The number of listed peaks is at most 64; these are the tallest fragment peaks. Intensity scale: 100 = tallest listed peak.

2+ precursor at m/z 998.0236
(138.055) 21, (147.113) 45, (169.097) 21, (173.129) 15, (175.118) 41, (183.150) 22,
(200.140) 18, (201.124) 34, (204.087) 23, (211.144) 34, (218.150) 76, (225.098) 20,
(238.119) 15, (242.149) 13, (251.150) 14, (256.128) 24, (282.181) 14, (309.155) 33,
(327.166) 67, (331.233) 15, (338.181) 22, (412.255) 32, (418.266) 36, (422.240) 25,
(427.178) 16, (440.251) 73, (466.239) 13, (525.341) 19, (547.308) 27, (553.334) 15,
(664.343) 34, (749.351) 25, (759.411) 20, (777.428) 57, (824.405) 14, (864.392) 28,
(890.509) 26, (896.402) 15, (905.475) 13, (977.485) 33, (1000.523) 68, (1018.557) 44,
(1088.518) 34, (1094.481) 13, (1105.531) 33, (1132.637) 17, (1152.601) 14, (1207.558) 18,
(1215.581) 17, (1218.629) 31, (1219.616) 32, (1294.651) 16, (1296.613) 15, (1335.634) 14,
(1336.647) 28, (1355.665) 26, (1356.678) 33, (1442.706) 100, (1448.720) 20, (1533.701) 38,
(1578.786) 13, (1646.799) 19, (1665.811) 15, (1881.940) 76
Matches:
#1 IPASAISHLQLDSDESIAK - confident, 99%
Formula: C86H143N23O31
Calculated mass: 1994.0320 Da
Error: +0.3 ppm
Bond coverage: 15 of 18
Source protein: Protein phosphatase 1 binding protein, putative (A0A3Q0KQ98)
Position in protein: 524-542
Organism: Schistosoma mansoni
Observed mass: 1994.033 Da
Stretches of unproven order: S4-A5, D12-D14
Fragment ions:
(138.055) 21 [?], (147.113) 45 [y1], (169.097) 21 [int PA], (173.129) 15 [?], (175.118) 41 [?], (183.150) 22 [a2],
(200.140) 18 [y2-H2O], (201.124) 34 [y2-NH3], (204.087) 23 [?], (211.144) 34 [b2], (218.150) 76 [y2], (225.098) 20 [int SH],
(238.119) 15 [int PAS-H2O], (242.149) 13 [int LQ], (251.150) 14 [int HL], (256.128) 24 [int PAS], (282.181) 14 [b3], (309.155) 33 [?],
(327.166) 67 [int PASA], (331.233) 15 [y3], (338.181) 22 [int ISH], (412.255) 32 [a5], (418.266) 36 [y4], (422.240) 25 [b5-H2O],
(427.178) 16 [?], (440.251) 73 [b5], (466.239) 13 [int SHLQ], (525.341) 19 [a6], (547.308) 27 [y5], (553.334) 15 [b6],
(664.343) 34 [?], (749.351) 25 [?], (759.411) 20 [b8-H2O], (777.428) 57 [b8], (824.405) 14 [b16-NH3 2+], (864.392) 28 [y8],
(890.509) 26 [b9], (896.402) 15 [?], (905.475) 13 [?], (977.485) 33 [y9], (1000.523) 68 [?], (1018.557) 44 [b10],
(1088.518) 34 [y10-NH3], (1094.481) 13 [?], (1105.531) 33 [y10], (1132.637) 17 [?], (1152.601) 14 [?], (1207.558) 18 [?],
(1215.581) 17 [?], (1218.629) 31 [y11], (1219.616) 32 [?], (1294.651) 16 [?], (1296.613) 15 [?], (1335.634) 14 [?],
(1336.647) 28 [?], (1355.665) 26 [y12], (1356.678) 33 [y12 iso1], (1442.706) 100 [y13], (1448.720) 20 [b14], (1533.701) 38 [?],
(1578.786) 13 [?], (1646.799) 19 [b16-H2O], (1665.811) 15 [?], (1881.940) 76 [y18]

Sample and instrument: Organism: Schistosoma mansoni. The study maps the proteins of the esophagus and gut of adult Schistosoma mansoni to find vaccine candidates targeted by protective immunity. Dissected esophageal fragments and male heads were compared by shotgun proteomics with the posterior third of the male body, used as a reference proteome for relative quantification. Recorded for this sample: material: male posterior third (back end); time: adult, 45 days after mouse infection; sex: male. Proteins were digested with trypsin.